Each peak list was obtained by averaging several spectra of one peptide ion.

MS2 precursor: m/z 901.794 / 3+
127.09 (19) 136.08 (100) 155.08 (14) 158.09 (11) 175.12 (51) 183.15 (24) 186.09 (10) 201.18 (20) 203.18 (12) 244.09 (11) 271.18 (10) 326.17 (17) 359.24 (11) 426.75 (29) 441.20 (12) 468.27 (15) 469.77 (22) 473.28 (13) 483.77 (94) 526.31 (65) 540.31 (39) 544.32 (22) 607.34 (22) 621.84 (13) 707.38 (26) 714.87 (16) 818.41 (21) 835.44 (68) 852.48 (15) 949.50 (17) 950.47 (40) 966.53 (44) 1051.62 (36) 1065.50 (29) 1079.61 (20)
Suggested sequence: (+304.21)-YRVENLYEGPLDDQYANAIR
Probability: 99%
Alternatives: -
Mods: an iTRAQ 8-plex tag on the N-terminus; Monoisotopic mass: 2702.3607 Da; Cleavages seen: 14 of 19; From protein: Elongation factor 2 (LOS1, Q9ASR1); Protein positions: 349-368; Species: Arabidopsis thaliana
What each peak is:
175.12,y1
359.24,y3
473.28,y4
544.32,y5
707.38,y6
835.44,y7
950.47,y8
1065.50,y9
468.27,b1
852.48,b4
426.75,b4++
966.53,b5
483.77,b5++
1079.61,b6
540.31,b6++
621.84,b7++
714.87,b9++
158.09,y1-NH3
271.18,y2-NH3
818.41,y7-NH3
607.34,b2-NH3
949.50,b5-NH3
1051.62,a6
127.09,internal-GP-CO
155.08,internal-GP
186.09,internal-AN
244.09,internal-EN
326.17,internal-PLD
441.20,internal-PLDD
136.08,imm. Y

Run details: Derived from Arabidopsis thaliana. Precursor fragmentation: HCD.